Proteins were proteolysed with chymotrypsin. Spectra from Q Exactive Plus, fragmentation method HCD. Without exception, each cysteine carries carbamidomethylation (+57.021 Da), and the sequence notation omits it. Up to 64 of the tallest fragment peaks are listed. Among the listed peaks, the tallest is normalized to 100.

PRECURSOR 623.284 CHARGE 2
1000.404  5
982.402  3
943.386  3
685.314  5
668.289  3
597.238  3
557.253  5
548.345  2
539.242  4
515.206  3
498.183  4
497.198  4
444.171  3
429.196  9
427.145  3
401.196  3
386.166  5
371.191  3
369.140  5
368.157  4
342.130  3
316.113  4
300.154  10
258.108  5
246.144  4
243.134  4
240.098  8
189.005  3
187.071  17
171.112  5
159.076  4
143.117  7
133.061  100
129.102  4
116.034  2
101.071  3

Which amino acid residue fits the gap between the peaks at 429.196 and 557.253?
It works out to 128.057, which fits glutamine (Q) (residue mass 128.059).

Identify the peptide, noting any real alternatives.
* DALEQQEEGIN, 0.99

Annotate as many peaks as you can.
imm(Q)	101.071
y1-NH3	116.034
y1	133.061
int(GI-CO)	143.117
a2	159.076
int(GI)	171.112
b2	187.071
int(EQ-H2O)	240.098
int(LE)	243.134
y2	246.144
int(EQ)	258.108
b3	300.154
int(EEG)	316.113
int(EQQ-H2O)	368.157
int(LEQ)	371.191
int(EQQ)	386.166
b4	429.196
int(QEEG)	444.171
int(EQQE)	515.206
b5-H2O	539.242
b5	557.253
b6-NH3	668.289
b6	685.314
b8	943.386
b9-H2O	982.402
b9	1000.404